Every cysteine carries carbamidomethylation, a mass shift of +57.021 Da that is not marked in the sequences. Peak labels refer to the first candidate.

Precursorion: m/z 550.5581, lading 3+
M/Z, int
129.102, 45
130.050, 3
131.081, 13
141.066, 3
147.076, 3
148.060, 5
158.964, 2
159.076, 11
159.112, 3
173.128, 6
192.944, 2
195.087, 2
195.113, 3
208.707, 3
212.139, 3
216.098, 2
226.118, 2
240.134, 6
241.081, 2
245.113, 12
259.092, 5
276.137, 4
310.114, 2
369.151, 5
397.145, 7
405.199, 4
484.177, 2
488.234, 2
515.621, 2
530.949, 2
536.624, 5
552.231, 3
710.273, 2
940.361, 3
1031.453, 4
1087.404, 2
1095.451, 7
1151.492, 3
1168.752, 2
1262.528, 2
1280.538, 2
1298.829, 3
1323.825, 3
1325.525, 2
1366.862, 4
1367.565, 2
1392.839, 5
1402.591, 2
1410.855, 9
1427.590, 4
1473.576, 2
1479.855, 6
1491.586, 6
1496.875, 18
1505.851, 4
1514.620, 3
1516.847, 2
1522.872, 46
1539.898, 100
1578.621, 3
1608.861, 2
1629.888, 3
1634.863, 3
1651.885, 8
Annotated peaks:
130.05 → y1-H2O
131.08 → a2
141.07 → b2-H2O
148.06 → y1
159.08 → b2
259.09 → y2-H2O
405.20 → y3
488.23 → y4-CH4SO
552.23 → y4
1031.45 → y9-CH4SO
1095.45 → y9
1427.59 → y13-CH4SO
1473.58 → y13-H2O
1491.59 → y13
1514.62 → y14-CH4SO
1578.62 → y14
Candidates: {"ASSGDHPTDTEM(ox)KEE": "90%"}
Modified residues: oxidation on M12 | Molecular formula: C64H100N18O31S | Calculated mass: 1648.6523 Da | Precursor mass error: +0.1 ppm | Bond coverage: 6 of 14 | Precursor neutral mass: 1648.652 Da

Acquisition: The sample derives from Homo sapiens. Conditions of this sample: strain: HEK 293T cells (expression host); material: purified recombinant Sgk3 protein; extract: GluC digest. Digestion enzyme: Glu-C. The measurements were made on Q Exactive. The software merged each recognised isotope cluster into one peak at charge 1.